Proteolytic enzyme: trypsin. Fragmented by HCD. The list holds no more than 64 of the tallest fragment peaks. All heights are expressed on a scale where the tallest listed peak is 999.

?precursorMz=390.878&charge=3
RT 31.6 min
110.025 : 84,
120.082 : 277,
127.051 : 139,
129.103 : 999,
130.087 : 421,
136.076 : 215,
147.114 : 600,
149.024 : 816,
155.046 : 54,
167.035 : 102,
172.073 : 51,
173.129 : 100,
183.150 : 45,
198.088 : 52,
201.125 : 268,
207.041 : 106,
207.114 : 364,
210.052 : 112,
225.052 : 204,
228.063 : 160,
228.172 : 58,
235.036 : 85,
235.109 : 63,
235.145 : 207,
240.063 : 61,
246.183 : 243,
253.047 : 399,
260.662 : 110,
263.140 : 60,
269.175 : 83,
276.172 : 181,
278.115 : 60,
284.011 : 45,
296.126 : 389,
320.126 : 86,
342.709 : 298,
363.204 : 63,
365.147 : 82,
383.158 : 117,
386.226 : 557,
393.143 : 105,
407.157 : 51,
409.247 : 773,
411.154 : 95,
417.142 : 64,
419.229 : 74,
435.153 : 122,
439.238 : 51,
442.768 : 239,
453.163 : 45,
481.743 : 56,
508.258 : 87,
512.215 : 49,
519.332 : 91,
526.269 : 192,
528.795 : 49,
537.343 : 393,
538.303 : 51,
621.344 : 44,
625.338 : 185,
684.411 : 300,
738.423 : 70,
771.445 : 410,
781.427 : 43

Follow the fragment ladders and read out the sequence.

The neutral mass calculated from the precursor m/z 390.878 and charge 3+ is 1169.612 Da.

Starting from water plus a proton (19.018), the y series reads from the C-terminus:
y1 147.114: +128.096 = K
y2 246.183: +99.069 = V
y3 409.247: +163.064 = Y
y4 537.343: +128.096 = K
y5 684.411: +147.068 = F
y6 771.445: +87.034 = S
Last y -> MH+ (whole peptide): 399.17 = an open gap

Partial sequence: [gap 399.17]SFKYVK.

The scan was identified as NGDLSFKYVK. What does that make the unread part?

- NGDL: calculated 399.175, observed 399.17
Calculated mass 1169.608 Da; observed 1169.612 Da.

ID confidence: 0.99
Interpreted peaks: 120.082 immonium F, 129.103 y1-H2O, 130.087 y1-NH3, 136.076 immonium Y, 147.114 y1, 155.046 b2-NH3, 172.073 b2, 173.129 internal LS-CO, 201.125 internal LS, 207.114 internal SF-CO, 228.172 y2-H2O, 235.109 internal SF, 235.145 internal YV-CO, 246.183 y2, 260.662 y4-NH3++, 263.140 internal YV, 269.175 y4++, 276.172 internal FK, 342.709 y5++, 363.204 internal SFK, 383.158 b4-NH3, 386.226 y6++, 409.247 y3, 439.238 internal FKY, 442.768 y7++, 519.332 y4-H2O, 526.269 internal SFKY, 528.795 y9++, 537.343 y4, 538.303 internal FKYV, 684.411 y5, 771.445 y6